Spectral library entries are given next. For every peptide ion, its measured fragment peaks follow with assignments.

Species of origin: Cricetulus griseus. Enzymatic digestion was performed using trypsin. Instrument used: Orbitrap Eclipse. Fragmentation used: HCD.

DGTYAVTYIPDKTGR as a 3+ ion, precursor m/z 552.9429
• 157.097 ... 3%
• 157.134 ... 3%
• 171.112 ... 6% = internal AV
• 173.055 ... 10% = b(2)
• 173.128 ... 8%
• 175.119 ... 6% = y(1)
• 185.165 ... 6%
• 186.087 ... 3%
• 197.128 ... 3%
• 199.180 ... 7%
• 201.123 ... 10%
• 207.114 ... 6% = internal YA-28
• 208.844 ... 3%
• 210.088 ... 6%
• 215.138 ... 4%
• 223.107 ... 2%
• 226.118 ... 3%
• 227.175 ... 4%
• 228.097 ... 17%
• 235.108 ... 11% = internal YA
• 237.123 ... 14% = internal TY-28
• 246.108 ... 4% = a(3)
• 247.107 ... 3% = internal TY-18
• 249.161 ... 5%
• 251.149 ... 5%
• 254.147 ... 5%
• 256.093 ... 13% = b(3)-18
• 260.197 ... 2%
• 265.118 ... 15% = internal TY
• 272.163 ... 6%
• 274.102 ... 14% = b(3)
• 302.096 ... 3%
• 318.144 ... 2%
• 329.194 ... 3%
• 333.191 ... 2% = y(3)
• 334.175 ... 3% = internal YAV
• 337.185 ... 26% = y(6)^2
• 341.182 ... 3% = internal PDK
• 343.197 ... 3%
• 346.175 ... 6% = internal VTY-18
• 364.187 ... 3% = internal VTY
• 391.161 ... 7%
• 393.727 ... 6% = y(7)^2
• 407.228 ... 3%
• 417.212 ... 6%
• 419.154 ... 3% = b(4)-18
• 434.253 ... 3%
• 435.225 ... 7% = internal TYAV
• 452.218 ... 3%
• 454.262 ... 4% = internal IPDK
• 461.281 ... 13% = y(4)
• 475.255 ... 7% = y(8)^2
• 481.240 ... 3%
• 488.280 ... 7%
• 489.592 ... 4%
• 490.190 ... 3% = b(5)-18
• 525.781 ... 20% = y(9)^2
• 530.771 ... 3%
• 575.315 ... 26% = y(10)^2
• 580.271 ... 3%
• 589.259 ... 3% = b(6)-18
• 594.332 ... 8%
• 603.307 ... 8%
• 610.835 ... 20% = y(11)^2
• 648.355 ... 5%
• 651.339 ... 4%
• 673.252 ... 2%
• 673.361 ... 100% = y(6)
• 673.508 ... 4%
• 690.310 ... 4% = b(7)-18
• 692.365 ... 9% = y(12)^2
• 703.343 ... 6%
• 705.346 ... 3%
• 716.382 ... 4%
• 722.385 ... 4%
• 742.890 ... 3% = y(13)^2
• 761.435 ... 3%
• 774.385 ... 3%
• 786.444 ... 18% = y(7)
• 790.447 ... 4%
• 803.428 ... 8%
• 804.418 ... 4%
• 807.448 ... 2%
• 821.347 ... 3%
• 853.372 ... 5% = b(8)-18
• 879.411 ... 8%
• 903.506 ... 5%
• 907.464 ... 3%
• 934.436 ... 4%
• 935.424 ... 2%
• 949.506 ... 16% = y(8)
• 950.522 ... 5%
• 1050.554 ... 17% = y(9)
• 1149.623 ... 3% = y(10)
• 1340.406 ... 3%
• 1365.108 ... 3%
Assignment confidence: 99%

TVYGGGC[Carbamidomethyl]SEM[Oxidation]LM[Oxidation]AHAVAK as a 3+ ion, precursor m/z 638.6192
• 159.091 ... 16%
• 171.112 ... 3%
• 173.128 ... 100% = a(2)
• 173.147 ... 4%
• 175.119 ... 10%
• 178.049 ... 5%
• 191.085 ... 7%
• 200.139 ... 7% = y(2)-18
• 201.123 ... 22% = b(2)
• 211.144 ... 3%
• 215.139 ... 5%
• 218.149 ... 10% = y(2)
• 223.154 ... 4%
• 228.135 ... 3%
• 229.118 ... 3%
• 235.116 ... 3%
• 242.148 ... 3% = internal AVA
• 246.109 ... 7%
• 251.151 ... 3%
• 257.091 ... 3%
• 284.124 ... 3%
• 288.202 ... 3%
• 308.170 ... 3% = internal HAV
• 313.187 ... 5%
• 317.218 ... 4% = y(3)
• 331.199 ... 3%
• 341.182 ... 7%
• 359.191 ... 4%
• 372.121 ... 3%
• 388.255 ... 7% = y(4)
• 389.144 ... 3%
• 416.262 ... 3%
• 488.249 ... 3%
• 500.244 ... 5%
• 504.297 ... 3%
• 507.228 ... 3%
• 524.801 ... 4%
• 525.308 ... 7% = y(5)
• 533.816 ... 11%
• 557.742 ... 3%
• 582.344 ... 3%
• 596.342 ... 6% = y(6)
• 600.384 ... 3%
• 601.383 ... 4%
• 610.369 ... 3%
• 620.300 ... 45%
• 622.317 ... 3%
• 629.311 ... 4%
• 629.809 ... 6%
• 633.013 ... 4%
• 640.302 ... 4%
• 668.293 ... 4%
• 690.311 ... 5% = y(12)^2
• 698.813 ... 5%
• 706.860 ... 3%
• 719.342 ... 3%
• 727.388 ... 5%
• 728.429 ... 4%
• 743.387 ... 3% = y(7)
• 743.834 ... 3%
• 744.339 ... 4%
• 747.321 ... 4% = y(14)^2
• 748.352 ... 3%
• 760.349 ... 3%
• 767.844 ... 4%
• 768.361 ... 4%
• 775.843 ... 5% = y(15)^2
• 781.368 ... 6%
• 783.397 ... 3%
• 790.911 ... 10%
• 793.367 ... 4%
• 805.437 ... 3%
• 815.474 ... 4%
• 816.481 ... 4%
• 825.380 ... 10%
• 834.412 ... 3%
• 840.477 ... 4%
• 847.858 ... 3%
• 848.407 ... 4%
• 849.383 ... 3%
• 857.367 ... 12% = y(16)^2
• 877.446 ... 3%
• 880.441 ... 5%
• 887.515 ... 4%
• 898.408 ... 3% = y(17)-17^2
• 920.433 ... 7%
• 934.424 ... 5%
• 1001.523 ... 3%
• 1002.548 ... 12%
• 1003.538 ... 4%
• 1013.453 ... 5%
• 1025.467 ... 4%
• 1033.500 ... 5%
• 1034.496 ... 6%
• 1035.472 ... 3%
• 1073.513 ... 3%
• 1077.545 ... 9%
• 1088.559 ... 3%
• 1089.575 ... 8%
• 1090.592 ... 3%
Assignment confidence: 99%

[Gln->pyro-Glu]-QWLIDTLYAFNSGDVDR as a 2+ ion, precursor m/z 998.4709
• 159.091 ... 10% = imm. W
• 175.118 ... 26% = y(1)
• 188.097 ... 6%
• 199.180 ... 10%
• 201.122 ... 8%
• 210.584 ... 6%
• 237.762 ... 7%
• 290.144 ... 8% = y(2)
• 312.155 ... 11% = internal IDT-18
• 330.164 ... 10% = internal IDT
• 342.203 ... 9% = internal LID
• 383.205 ... 18% = a(3)
• 389.215 ... 21% = y(3)
• 411.201 ... 83% = b(3)
• 493.574 ... 8%
• 496.290 ... 13% = a(4)
• 524.285 ... 45% = b(4)
• 639.318 ... 9% = b(5)
• 648.296 ... 19% = y(6)
• 722.347 ... 41% = b(6)-18
• 740.358 ... 52% = b(6)
• 750.935 ... 8%
• 762.328 ... 41% = y(7)
• 800.254 ... 7%
• 835.427 ... 30% = b(7)-18
• 909.408 ... 46% = y(8)
• 980.438 ... 71% = y(9)
• 1040.578 ... 8%
• 1143.502 ... 100% = y(10)
• 1256.593 ... 35% = y(11)
• 1316.589 ... 7%
• 1357.638 ... 22% = y(12)
• 1454.662 ... 11% = y(13)-18
• 1455.656 ... 11% = y(13)-17
• 1472.667 ... 44% = y(13)
• 1504.800 ... 9%
Assignment confidence: 99%

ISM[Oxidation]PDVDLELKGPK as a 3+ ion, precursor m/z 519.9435
• 150.045 ... 15%
• 154.049 ... 20%
• 155.117 ... 6%
• 159.077 ... 6%
• 159.092 ... 10%
• 167.056 ... 26%
• 168.055 ... 7%
• 169.133 ... 6%
• 173.128 ... 29% = a(2)
• 175.119 ... 18%
• 183.149 ... 7%
• 185.091 ... 7%
• 185.164 ... 9%
• 191.118 ... 8%
• 197.127 ... 10%
• 199.180 ... 31%
• 200.037 ... 9%
• 201.123 ... 56% = b(2)
• 213.087 ... 22%
• 215.139 ... 7%
• 216.097 ... 13%
• 219.134 ... 9%
• 221.083 ... 9%
• 222.085 ... 10%
• 223.063 ... 6%
• 224.063 ... 7%
• 227.175 ... 7%
• 229.118 ... 11%
• 235.074 ... 16%
• 239.092 ... 6%
• 240.097 ... 8%
• 242.149 ... 7%
• 243.133 ... 7%
• 244.164 ... 5% = y(2)
• 260.141 ... 6%
• 266.151 ... 6%
• 281.051 ... 33%
• 282.051 ... 46%
• 284.165 ... 15% = y(3)-17
• 294.144 ... 6%
• 299.061 ... 91%
• 300.061 ... 100%
• 301.189 ... 21% = y(3)
• 312.154 ... 9% = internal PDV
• 320.125 ... 6%
• 330.146 ... 7% = b(3)-18
• 342.017 ... 8%
• 344.977 ... 13%
• 345.973 ... 22%
• 359.028 ... 12%
• 360.029 ... 17%
• 373.207 ... 20%
• 390.209 ... 6%
• 392.750 ... 8% = y(7)^2
• 415.035 ... 14%
• 416.036 ... 58%
• 421.232 ... 7%
• 427.181 ... 9% = internal PDVD
• 429.279 ... 7% = y(4)
• 441.736 ... 6%
• 456.287 ... 7%
• 487.268 ... 16%
• 498.768 ... 6%
• 499.795 ... 6% = y(9)^2
• 512.246 ... 7%
• 527.331 ... 6%
• 529.346 ... 6%
• 542.365 ... 16% = y(5)
• 552.230 ... 9%
• 573.316 ... 10%
• 596.829 ... 9% = y(11)-18^2
• 600.370 ... 6%
• 602.335 ... 6%
• 605.837 ... 84% = y(11)^2
• 615.328 ... 11%
• 615.841 ... 6%
• 645.297 ... 5%
• 647.359 ... 10%
• 647.853 ... 10%
• 656.362 ... 6%
• 662.371 ... 12%
• 663.352 ... 6%
• 664.371 ... 9%
• 666.292 ... 11%
• 671.403 ... 16% = y(6)
• 679.351 ... 13% = y(12)^2
• 690.878 ... 8%
• 694.345 ... 6%
• 697.471 ... 6%
• 720.394 ... 22%
• 721.381 ... 9%
• 725.453 ... 9%
• 743.402 ... 6%
• 768.437 ... 20%
• 784.478 ... 12% = y(7)
• 899.517 ... 28% = y(8)
• 998.587 ... 13% = y(9)
• 1103.452 ... 13%
• 1113.606 ... 15% = y(10)
• 1210.663 ... 44% = y(11)
Assignment confidence: 99%

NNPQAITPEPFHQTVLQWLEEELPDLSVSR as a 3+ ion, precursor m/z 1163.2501
• 262.153 ... 6% = y(2)
• 297.155 ... 28% = internal PQA
• 309.119 ... 7% = b(3)-17
• 410.239 ... 20% = internal PQAI
• 437.176 ... 10% = b(4)-17
• 448.252 ... 11% = y(4)
• 454.205 ... 7% = b(4)
• 491.191 ... 7%
• 508.213 ... 22% = b(5)-17
• 511.285 ... 10% = internal PQAIT
• 525.239 ... 37% = b(5)
• 561.337 ... 26% = y(5)
• 610.340 ... 5%
• 621.300 ... 9% = b(6)-17
• 622.295 ... 8%
• 638.324 ... 17% = b(6)
• 660.365 ... 6%
• 676.354 ... 8% = y(6)
• 706.321 ... 5%
• 722.349 ... 8% = b(7)-17
• 737.369 ... 5%
• 739.374 ... 16% = b(7)
• 773.414 ... 100% = y(7)
• 844.434 ... 5%
• 881.468 ... 5%
• 886.500 ... 31% = y(8)
• 888.484 ... 7%
• 923.481 ... 5%
• 926.976 ... 14%
• 938.455 ... 6%
• 950.483 ... 5%
• 999.538 ... 9%
• 1015.541 ... 24% = y(9)
• 1050.526 ... 6%
• 1052.533 ... 6%
• 1082.226 ... 10%
• 1087.555 ... 21%
• 1123.557 ... 6%
• 1140.598 ... 7%
• 1144.579 ... 21% = y(10)
• 1145.585 ... 26% = y(10) M+1
• 1150.590 ... 9%
• 1177.603 ... 8%
• 1188.080 ... 6%
• 1245.117 ... 7%
• 1262.653 ... 10%
• 1263.148 ... 17%
• 1273.628 ... 41% = y(11)
• 1278.634 ... 7%
• 1279.645 ... 9%
• 1367.181 ... 11%
• 1375.222 ... 11% = y(23)^2
• 1375.697 ... 55%
• 1386.707 ... 32% = y(12)
• 1388.702 ... 14%
• 1404.204 ... 10%
• 1417.236 ... 10%
• 1417.697 ... 10%
• 1425.732 ... 15% = y(24)^2
• 1426.226 ... 66%
• 1482.289 ... 6% = y(25)^2
• 1482.763 ... 24%
• 1484.243 ... 9%
• 1518.283 ... 23%
• 1572.803 ... 32% = y(13)
• 1577.800 ... 8%
• 1630.826 ... 21%
• 1632.297 ... 8%
• 1675.825 ... 8%
• 1700.839 ... 7% = y(14)
• 1701.863 ... 13%
• 1814.922 ... 21%
• 1852.994 ... 7%
• 1914.027 ... 6%
• 1917.001 ... 7%
• 2014.065 ... 7% = y(17)
• 2015.014 ... 7%
• 2478.628 ... 6%
• 2994.143 ... 6%
Assignment confidence: 99%